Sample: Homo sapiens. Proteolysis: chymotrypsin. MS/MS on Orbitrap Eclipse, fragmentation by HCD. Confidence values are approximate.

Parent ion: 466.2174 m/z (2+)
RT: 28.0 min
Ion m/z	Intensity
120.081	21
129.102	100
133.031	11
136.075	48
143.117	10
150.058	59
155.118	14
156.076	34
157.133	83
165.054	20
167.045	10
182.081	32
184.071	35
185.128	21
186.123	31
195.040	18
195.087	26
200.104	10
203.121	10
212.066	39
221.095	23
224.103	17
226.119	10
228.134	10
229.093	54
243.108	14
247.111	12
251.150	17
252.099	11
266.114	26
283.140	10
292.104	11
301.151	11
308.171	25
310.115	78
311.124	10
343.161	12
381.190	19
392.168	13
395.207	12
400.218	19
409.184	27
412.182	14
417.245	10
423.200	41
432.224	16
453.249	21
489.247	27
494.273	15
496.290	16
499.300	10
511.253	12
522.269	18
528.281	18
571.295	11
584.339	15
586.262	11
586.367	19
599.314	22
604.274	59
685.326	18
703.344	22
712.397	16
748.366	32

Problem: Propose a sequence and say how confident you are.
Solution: NNVDGHLY
Confidence in the match: near certain, 99%

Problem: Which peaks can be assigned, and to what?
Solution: 182.081 [y1+ +Y], 432.224 [y3+ +HL], 489.247 [y4+ +G], 604.274 [y5+ +D], 703.344 [y6+ +V], 229.093 [b2+ +NN], 586.262 [y5-H2O+], 685.326 [y6-H2O+], 212.066 [b2-NH3+], 308.171 [internal-GHL], 310.115 [internal-DGH], 409.184 [internal-VDGH], 423.200 [internal-DGHL], 136.075 [Y immonium]

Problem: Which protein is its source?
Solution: Ubiquitin carboxyl-terminal hydrolase isozyme L1 (UCHL1, P09936), residues 166 to 173.

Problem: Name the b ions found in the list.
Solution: b2.

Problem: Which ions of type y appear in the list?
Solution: y1, y3, y4, y5 and y6.